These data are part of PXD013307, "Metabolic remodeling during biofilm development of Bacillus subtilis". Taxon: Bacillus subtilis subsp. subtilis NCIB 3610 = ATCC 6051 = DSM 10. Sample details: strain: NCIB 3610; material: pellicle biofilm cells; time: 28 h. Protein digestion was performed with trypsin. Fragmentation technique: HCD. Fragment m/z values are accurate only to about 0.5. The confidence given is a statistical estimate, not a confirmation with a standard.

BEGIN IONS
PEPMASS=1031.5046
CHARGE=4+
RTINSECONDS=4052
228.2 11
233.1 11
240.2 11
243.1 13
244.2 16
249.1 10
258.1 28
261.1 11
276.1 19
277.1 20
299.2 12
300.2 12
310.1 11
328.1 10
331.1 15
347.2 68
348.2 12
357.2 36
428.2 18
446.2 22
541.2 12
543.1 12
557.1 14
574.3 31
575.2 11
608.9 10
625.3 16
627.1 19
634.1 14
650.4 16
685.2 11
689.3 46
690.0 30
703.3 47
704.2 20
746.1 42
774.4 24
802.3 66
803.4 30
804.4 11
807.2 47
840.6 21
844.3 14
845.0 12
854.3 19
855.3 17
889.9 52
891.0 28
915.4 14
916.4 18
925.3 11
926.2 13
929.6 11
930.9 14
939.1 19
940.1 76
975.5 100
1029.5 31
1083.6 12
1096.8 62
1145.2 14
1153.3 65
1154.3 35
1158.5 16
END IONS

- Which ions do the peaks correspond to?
  347.2 -> y3, 802.3 -> y7, 1153.3 -> b21++, 889.9 -> b16++, 703.3 -> y6, 689.3 -> b12++, 1029.5 -> y9, 574.3 -> y5, 803.4 -> y7 iso1, 258.1 -> y2-H2O, 774.4 -> b14++, 446.2 -> y4, 704.2 -> y6 iso1, 854.3 -> b15++, 276.1 -> y2, 428.2 -> y4-H2O, 1158.5 -> y10, 625.3 -> b11++, 915.4 -> y8, 575.2 -> y5 iso1, 249.1 -> b2

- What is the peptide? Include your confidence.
  TFFHGHSYTGNQLGC(cam)AVALENLALFESENIVEQVAEK (0.99)